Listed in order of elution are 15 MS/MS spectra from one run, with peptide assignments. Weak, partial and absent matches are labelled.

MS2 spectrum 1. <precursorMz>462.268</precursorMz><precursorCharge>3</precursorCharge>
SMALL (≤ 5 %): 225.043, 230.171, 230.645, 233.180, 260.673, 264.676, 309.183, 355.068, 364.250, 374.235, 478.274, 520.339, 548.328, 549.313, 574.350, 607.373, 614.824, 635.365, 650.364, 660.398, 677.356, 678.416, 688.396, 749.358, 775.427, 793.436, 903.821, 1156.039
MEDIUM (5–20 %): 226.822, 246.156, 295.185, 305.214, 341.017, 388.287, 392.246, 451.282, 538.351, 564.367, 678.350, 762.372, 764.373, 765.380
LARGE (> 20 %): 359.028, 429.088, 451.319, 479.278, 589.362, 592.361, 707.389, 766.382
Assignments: 451.319 y1 +K[TMTpro], 538.351 y2 +S, 607.373 y3 +S[Dehydrated], 678.416 y4 +A, 793.436 y5 +D, 392.246 b1 +[TMTpro]-S, 479.278 b2 +S, 592.361 b3 +L, 707.389 b4 +D, 520.339 y2-H2O, 260.673 y2-H2O 2+, 589.362 y3-H2O, 295.185 y3-H2O 2+, 660.398 y4-H2O, 775.427 y5-H2O, 574.350 b3-H2O, 364.250 a1, 451.282 a2, 564.367 a3, 305.214 intact tag
Best candidate: [TMTpro]-SSLDAS[Dehydrated]SK[TMTpro] (low, 60%) / [TMTpro]-SSLDASS[Dehydrated]K[TMTpro] (very low, 25%)
Same sequence; the site is what is uncertain.
Neutral mass: 1383.782 Da

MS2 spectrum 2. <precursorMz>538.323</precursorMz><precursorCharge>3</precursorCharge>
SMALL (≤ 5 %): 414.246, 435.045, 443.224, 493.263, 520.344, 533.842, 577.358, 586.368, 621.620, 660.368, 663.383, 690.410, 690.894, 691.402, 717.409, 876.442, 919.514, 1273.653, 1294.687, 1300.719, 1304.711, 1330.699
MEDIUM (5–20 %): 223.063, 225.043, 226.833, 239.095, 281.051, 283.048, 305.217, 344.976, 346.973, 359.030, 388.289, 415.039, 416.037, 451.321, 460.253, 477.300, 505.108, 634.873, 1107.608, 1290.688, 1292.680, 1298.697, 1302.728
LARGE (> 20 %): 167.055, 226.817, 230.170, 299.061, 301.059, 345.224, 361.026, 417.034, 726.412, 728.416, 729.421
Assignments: 345.224 y3 +GIR, 460.253 y4 +N[Deamidated], 660.368 y6 +LS, 876.442 y8 +SE, 477.300 b3 2+ +[TMTpro]-K[TMTpro]SE, 533.842 b4 2+ +L, 577.358 b5 2+ +S, 634.873 b6 2+ +N[Deamidated], 663.383 b7 2+ +G, 443.224 y4-NH3, 305.217 intact tag
Best candidate: [TMTpro]-K[TMTpro]SELSN[Deamidated]GIR (medium, 75%) / none of these (very low, 25%)
Neutral mass: 1611.947 Da

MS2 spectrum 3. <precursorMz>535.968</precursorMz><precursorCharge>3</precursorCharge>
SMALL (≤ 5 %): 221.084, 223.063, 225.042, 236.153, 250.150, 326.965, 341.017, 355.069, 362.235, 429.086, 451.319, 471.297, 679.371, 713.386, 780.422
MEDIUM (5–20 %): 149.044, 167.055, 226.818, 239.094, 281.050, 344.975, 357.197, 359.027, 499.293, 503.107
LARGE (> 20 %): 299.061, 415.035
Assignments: 451.319 y1 +K[TMTpro], 679.371 y3 +D[Dehydrated]M, 780.422 y4 +T, 362.235 b1 +[TMTpro]-G, 499.293 b2 +H, 250.150 b2 2+, 713.386 b4 +VD, 357.197 b4 2+, 471.297 a2
Best candidate: [TMTpro]-GHVDLTD[Dehydrated]MK[TMTpro] (very low, 30%) / [TMTpro]-GHVDLT[Dehydrated]DMK[TMTpro] (very low, 5%) / none of these (medium, 65%)
Same sequence; the site is what is uncertain.
Neutral mass: 1604.882 Da

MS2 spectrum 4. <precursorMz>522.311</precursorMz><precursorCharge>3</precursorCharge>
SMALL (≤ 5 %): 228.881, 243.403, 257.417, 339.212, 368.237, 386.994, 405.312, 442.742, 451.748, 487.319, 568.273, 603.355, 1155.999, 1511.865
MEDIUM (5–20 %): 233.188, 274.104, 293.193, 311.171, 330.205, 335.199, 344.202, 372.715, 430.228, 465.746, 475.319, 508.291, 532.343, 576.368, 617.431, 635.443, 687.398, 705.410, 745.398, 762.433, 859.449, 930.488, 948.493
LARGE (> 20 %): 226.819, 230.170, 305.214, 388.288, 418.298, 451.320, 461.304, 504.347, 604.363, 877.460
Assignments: no ion series assigned
Best candidate: none found
Neutral mass: 1563.911 Da

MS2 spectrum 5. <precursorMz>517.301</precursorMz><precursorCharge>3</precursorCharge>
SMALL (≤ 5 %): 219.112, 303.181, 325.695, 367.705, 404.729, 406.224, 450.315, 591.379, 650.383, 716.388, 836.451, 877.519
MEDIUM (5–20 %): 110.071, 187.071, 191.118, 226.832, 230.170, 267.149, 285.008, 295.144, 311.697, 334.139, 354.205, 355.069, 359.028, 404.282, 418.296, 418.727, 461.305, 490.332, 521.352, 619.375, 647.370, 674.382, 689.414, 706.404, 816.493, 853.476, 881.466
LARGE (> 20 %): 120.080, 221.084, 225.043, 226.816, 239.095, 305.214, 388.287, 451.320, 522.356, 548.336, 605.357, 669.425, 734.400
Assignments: 451.320 y1 +K[TMTpro], 522.356 y2 +A, 669.425 y3 +F, 816.493 y4 +F, 548.336 b2 +DK[TMTpro], 605.357 b3 +G, 303.181 b3 2+, 734.400 b4 +E, 367.705 b4 2+, 881.466 b5 +F, 716.388 b4-H2O, 706.404 a4, 853.476 a5, 187.071 internal GE, 191.118 internal FA-CO, 219.112 internal FA, 267.149 internal FF-CO, 295.144 internal FF, 334.139 internal GEF, 490.332 internal K[TMTpro]G, 619.375 internal K[TMTpro]GE, 120.080 immonium F, 305.214 intact tag
Best candidate: DK[TMTpro]GEFFAK[TMTpro] (high, 99%)
Elemental formula: C60[13C]14H114N12[15N]4O19 | Intensity explained: 63% | Neutral mass: 1548.881 Da

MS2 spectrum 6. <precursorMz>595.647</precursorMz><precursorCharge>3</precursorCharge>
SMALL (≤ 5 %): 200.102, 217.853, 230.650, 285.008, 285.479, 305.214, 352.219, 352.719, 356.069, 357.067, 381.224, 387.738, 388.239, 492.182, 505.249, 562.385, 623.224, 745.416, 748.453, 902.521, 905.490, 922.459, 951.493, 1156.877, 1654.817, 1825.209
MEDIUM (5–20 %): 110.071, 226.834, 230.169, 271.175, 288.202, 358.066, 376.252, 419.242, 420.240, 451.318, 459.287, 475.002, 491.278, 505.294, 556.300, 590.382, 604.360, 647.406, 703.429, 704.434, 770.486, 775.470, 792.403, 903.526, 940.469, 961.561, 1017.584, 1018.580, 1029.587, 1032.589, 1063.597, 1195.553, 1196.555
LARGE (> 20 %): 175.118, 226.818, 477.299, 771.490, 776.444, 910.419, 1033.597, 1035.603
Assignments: 175.118 y1 +R, 288.202 y2 +L, 419.242 y3 +M, 556.300 y4 +H, 910.419 y8, 505.249 y9 2+ +V, 1195.553 y11 +GE, 376.252 b1 +[TMTpro]-A, 477.299 b2 +T, 590.382 b3 +L, 647.406 b4 +G, 776.444 b5 +E, 271.175 y2-NH3, 459.287 b2-H2O, 562.385 a3, 748.453 a5, 110.071 immonium H, 305.214 intact tag, 1196.555 y11 isotope
Best candidate: [TMTpro]-ATLGEVGN[Ammonia-loss]AEHMLR (medium, 70%) / none of these (very low, 30%)
Neutral mass: 1783.919 Da

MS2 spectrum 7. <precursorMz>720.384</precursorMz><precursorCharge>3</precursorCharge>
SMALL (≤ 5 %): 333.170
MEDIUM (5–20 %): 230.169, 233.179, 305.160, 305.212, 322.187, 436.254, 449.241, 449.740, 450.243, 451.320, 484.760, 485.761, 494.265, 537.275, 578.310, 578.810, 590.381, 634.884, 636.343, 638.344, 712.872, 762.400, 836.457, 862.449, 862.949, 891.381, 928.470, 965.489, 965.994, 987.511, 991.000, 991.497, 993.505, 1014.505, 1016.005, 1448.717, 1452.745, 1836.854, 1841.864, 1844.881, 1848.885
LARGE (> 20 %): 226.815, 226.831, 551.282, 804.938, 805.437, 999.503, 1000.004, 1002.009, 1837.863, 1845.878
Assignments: 322.187 y2 +FR, 537.275 y5 +GAS, 636.343 y6 +V, 836.457 y8 +TV, 634.884 y9 2+ +K[TMTpro], 804.938 y13 2+, 862.449 y14 2+ +D, 436.254 b1 +[TMTpro]-M, 551.282 b2 +D, 891.381 b6, 712.872 b8 2+ +K[TMTpro]T, 762.400 b9 2+ +V, 305.160 y2-NH3, 305.212 intact tag, 805.437 y13 2+ isotope, 862.949 y14 2+ isotope
Best candidate: [TMTpro]-MDGADD[Dehydrated]K[TMTpro]TVVGASFR (low, 45%) / [TMTpro]-MDGAD[Dehydrated]DK[TMTpro]TVVGASFR (low, 45%)
Same sequence; the site is what is uncertain.
Neutral mass: 2158.130 Da

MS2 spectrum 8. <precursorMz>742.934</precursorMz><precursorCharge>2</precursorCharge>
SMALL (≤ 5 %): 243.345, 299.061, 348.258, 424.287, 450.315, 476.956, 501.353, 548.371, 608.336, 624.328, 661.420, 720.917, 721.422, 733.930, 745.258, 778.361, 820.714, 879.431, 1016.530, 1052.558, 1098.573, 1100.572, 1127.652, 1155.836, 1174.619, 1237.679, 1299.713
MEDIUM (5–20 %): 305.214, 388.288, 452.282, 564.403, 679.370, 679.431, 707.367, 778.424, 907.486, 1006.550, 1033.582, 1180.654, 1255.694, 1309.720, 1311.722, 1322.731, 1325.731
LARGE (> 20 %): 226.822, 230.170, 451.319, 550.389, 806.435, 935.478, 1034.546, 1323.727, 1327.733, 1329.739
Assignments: 451.319 y1 +K[TMTpro], 550.389 y2 +V, 679.431 y3 +E, 1033.582 y7, 452.282 b1 +[TMTpro]-F, 624.328 b3 +DG, 707.367 b4 +T[Dehydrated], 806.435 b5 +V, 935.478 b6 +E, 1034.546 b7 +V, 661.420 y3-H2O, 1016.530 b7-H2O, 424.287 a1, 679.370 a4, 907.486 a6, 1006.550 a7, 733.930 precursor-H2O 2+, 305.214 intact tag
Best candidate: [TMTpro]-FDGT[Dehydrated]VEVK[TMTpro] (medium, 80%) / [TMTpro]-FD[Dehydrated]GTVEVK[TMTpro] (very low, 10%)
Same sequence; the site is what is uncertain.
Neutral mass: 1483.853 Da

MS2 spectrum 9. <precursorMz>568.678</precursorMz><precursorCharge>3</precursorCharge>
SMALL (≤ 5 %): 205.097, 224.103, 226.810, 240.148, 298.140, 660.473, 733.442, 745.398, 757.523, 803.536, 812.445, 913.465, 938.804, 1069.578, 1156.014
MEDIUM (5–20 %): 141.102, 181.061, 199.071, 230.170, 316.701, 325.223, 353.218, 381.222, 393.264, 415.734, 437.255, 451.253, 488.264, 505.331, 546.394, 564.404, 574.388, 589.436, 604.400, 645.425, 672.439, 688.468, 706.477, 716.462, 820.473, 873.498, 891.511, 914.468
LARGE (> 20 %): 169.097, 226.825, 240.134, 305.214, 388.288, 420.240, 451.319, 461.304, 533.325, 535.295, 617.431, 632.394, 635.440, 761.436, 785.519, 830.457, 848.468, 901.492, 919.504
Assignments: no ion series assigned
Best candidate: no reliable match
Neutral mass: 1703.012 Da

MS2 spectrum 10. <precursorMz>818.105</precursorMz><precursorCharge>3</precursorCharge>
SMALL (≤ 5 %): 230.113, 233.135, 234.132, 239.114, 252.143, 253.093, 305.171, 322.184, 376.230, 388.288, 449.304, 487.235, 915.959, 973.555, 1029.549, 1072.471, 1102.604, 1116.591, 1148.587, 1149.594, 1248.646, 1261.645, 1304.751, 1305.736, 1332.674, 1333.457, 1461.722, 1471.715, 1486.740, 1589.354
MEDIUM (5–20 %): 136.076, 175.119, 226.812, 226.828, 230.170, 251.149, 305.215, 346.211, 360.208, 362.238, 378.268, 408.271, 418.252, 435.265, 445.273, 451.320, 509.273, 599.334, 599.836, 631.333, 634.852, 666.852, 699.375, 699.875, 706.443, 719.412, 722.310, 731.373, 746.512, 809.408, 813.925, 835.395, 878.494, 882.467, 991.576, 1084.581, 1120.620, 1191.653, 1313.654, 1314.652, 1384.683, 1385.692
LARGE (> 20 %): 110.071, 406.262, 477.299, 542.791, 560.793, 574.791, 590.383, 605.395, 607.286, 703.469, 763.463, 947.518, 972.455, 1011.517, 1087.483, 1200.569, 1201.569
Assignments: 451.320 y1 +K[TMTpro], 605.395 y3 +PG, 706.443 y4 +T, 763.463 y5 +G, 878.494 y6 +N[Deamidated], 991.576 y7 +L, 1120.620 y8 +E, 1191.653 y9 +A, 1304.751 y10 +I, 362.238 b1 +[TMTpro]-G, 509.273 b2 +M[Oxidation], 719.412 b4 +PL, 882.467 b5 +Y, 1011.517 b6 +E, 1148.587 b7 +H, 574.791 b7 2+, 1261.645 b8 +I, 631.333 b8 2+, 666.852 b9 2+ +A, 1461.722 b10 +E, 731.373 b10 2+, 973.555 y7-H2O, 1102.604 y8-H2O, 445.273 b2-CH4SO, 947.518 b6-CH4SO, 1084.581 b7-CH4SO, 915.959 b14-NH3 2+, 110.071 immonium H, 136.076 immonium Y, 305.215 intact tag
Best candidate: [TMTpro]-GM[Oxidation]PLYEHIAELN[Deamidated]GTPGK[TMTpro] (high, 99%)
Elemental formula: C97[13C]14H176N22[15N]4O33S | Intensity explained: 38% | Neutral mass: 2451.293 Da

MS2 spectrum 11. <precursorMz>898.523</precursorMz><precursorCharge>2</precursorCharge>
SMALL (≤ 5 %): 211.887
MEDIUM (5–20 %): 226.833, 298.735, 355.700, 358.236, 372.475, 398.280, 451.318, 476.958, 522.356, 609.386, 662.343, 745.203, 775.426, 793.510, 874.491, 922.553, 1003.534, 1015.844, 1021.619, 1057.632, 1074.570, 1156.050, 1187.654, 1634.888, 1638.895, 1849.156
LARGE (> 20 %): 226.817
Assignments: 451.318 y1 +K[TMTpro], 522.356 y2 +A, 609.386 y3 +S, 793.510 y5 +AL, 922.553 y6 +E, 1021.619 y7 +V, 662.343 b3 +[TMTpro]-NDQ, 775.426 b4 +I, 874.491 b5 +V, 1003.534 b6 +E, 1074.570 b7 +A, 1187.654 b8 +L
Best candidate: [TMTpro]-NDQIVEALSAK[TMTpro] (high, 99%)
Elemental formula: C66[13C]14H136N16[15N]4O25 | Intensity explained: 39% | Neutral mass: 1795.031 Da

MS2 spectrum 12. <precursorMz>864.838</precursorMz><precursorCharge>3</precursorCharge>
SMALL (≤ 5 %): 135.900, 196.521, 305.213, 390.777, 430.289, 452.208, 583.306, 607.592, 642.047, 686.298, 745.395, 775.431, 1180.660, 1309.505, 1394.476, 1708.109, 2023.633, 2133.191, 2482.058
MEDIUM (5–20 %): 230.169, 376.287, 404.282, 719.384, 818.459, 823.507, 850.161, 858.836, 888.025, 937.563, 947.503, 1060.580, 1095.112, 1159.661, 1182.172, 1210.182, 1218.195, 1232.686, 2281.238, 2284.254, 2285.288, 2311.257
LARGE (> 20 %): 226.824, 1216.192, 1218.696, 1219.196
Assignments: 823.507 y9 2+, 888.025 y10 2+ +E, 937.563 y11 2+ +V, 1095.112 y14 2+ +GEE, 404.282 b1 +[TMTpro]-V, 719.384 b4 +GEE, 818.459 b5 +V, 947.503 b6 +E, 1060.580 b7 +I, 1159.661 b8 +V, 376.287 a1, 858.836 precursor-H2O 3+, 305.213 intact tag
Best candidate: [TMTpro]-VGEEVEIVGIK[TMTpro]ETQK[TMTpro], carrying a sodium ion in place of a proton (+21.982 Da) at an undetermined site (low, 40%) / none of these (low, 60%)
Neutral mass: 2591.492 Da

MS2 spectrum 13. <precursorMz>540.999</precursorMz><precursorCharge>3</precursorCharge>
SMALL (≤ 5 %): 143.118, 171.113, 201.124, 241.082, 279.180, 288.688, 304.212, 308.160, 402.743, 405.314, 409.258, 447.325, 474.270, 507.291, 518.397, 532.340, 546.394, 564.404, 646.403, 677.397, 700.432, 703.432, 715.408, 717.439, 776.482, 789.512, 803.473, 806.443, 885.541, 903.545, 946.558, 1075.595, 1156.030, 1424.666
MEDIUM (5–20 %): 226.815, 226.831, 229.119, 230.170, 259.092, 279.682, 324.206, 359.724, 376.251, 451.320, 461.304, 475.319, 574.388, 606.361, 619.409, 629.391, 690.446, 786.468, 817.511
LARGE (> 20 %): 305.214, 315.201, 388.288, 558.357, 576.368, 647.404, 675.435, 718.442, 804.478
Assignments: 451.320 y1 +K[TMTpro], 564.404 y2 +L, 675.435 y3 +E[Dehydrated], 804.478 y4 +E, 402.743 y4 2+, 903.545 y5 +V, 376.251 b1 +[TMTpro]-A, 475.319 b2 +V, 576.368 b3 +T, 647.404 b4 +A, 718.442 b5 +A, 817.511 b6 +V, 946.558 b7 +E, 546.394 y2-H2O, 786.468 y4-H2O, 885.541 y5-H2O, 558.357 b3-H2O, 629.391 b4-H2O, 700.432 b5-H2O, 447.325 a2, 619.409 a4, 690.446 a5, 789.512 a6, 143.118 internal AV-CO, 171.113 internal AV, 201.124 internal VT, 229.119 internal VE, 241.082 internal EE[Dehydrated], 305.214 intact tag
Best candidate: [TMTpro]-AVTAAVEE[Dehydrated]LK[TMTpro] (medium, 75%) / none of these (very low, 25%)
Neutral mass: 1619.975 Da

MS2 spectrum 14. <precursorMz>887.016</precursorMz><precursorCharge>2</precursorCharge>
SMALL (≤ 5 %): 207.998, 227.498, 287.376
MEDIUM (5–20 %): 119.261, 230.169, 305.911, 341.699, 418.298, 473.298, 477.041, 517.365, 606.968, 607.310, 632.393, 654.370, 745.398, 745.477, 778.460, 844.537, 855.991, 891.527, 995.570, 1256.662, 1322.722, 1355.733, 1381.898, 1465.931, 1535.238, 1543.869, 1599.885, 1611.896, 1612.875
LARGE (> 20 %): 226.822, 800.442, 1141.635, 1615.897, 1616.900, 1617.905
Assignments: 778.460 y4, 1141.635 y7 +IVE[Cation:Na], 1256.662 y8 +D, 1355.733 y9 +V, 418.298 b1 +[TMTpro]-L, 517.365 b2 +V, 632.393 b3 +D, 745.477 b4 +I, 844.537 b5 +V, 995.570 b6 +E[Cation:Na], 1322.722 b9 +PTE
Best candidate: [TMTpro]-LVDIVEPTEK[TMTpro] with a sodium ion in place of a proton (+21.982 Da) (unlocalised) (fairly high, 90%)
Neutral mass: 1772.017 Da

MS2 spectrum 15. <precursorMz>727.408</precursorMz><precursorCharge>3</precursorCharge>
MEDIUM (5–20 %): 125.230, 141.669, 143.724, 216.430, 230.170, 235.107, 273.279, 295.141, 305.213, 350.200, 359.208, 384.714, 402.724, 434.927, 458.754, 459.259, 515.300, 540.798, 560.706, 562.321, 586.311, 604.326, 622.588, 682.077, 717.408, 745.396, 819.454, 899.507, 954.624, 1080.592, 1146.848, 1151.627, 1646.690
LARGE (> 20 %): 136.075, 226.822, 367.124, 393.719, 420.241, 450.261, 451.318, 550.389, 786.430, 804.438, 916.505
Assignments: 451.318 y1 +K[TMTpro], 550.389 y2 +V, 819.454 y5 +D[Dehydrated]GD, 916.505 y6 +P, 458.754 y6 2+, 515.300 y7 2+ +I, 420.241 b1 +[TMTpro]-D, 604.326 b3 +PS, 717.408 b4 +L, 804.438 b5 +S, 1080.592 b7 +LY, 1151.627 b8 +A, 586.311 b3-H2O, 786.430 b5-H2O, 899.507 b6-H2O, 235.107 internal YA, 367.124 internal PD[Dehydrated]GD, 136.075 immonium Y, 305.213 intact tag
Best candidate: [TMTpro]-DPSLSLYAIPD[Dehydrated]GDVK[TMTpro] (low, 45%) / [TMTpro]-DPSLSLYAIPDGD[Dehydrated]VK[TMTpro] (low, 45%)
Same sequence; the site is what is uncertain.
Neutral mass: 2179.202 Da

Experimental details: Digestion of the proteins employed trypsin. The instrument used was Orbitrap Fusion Lumos.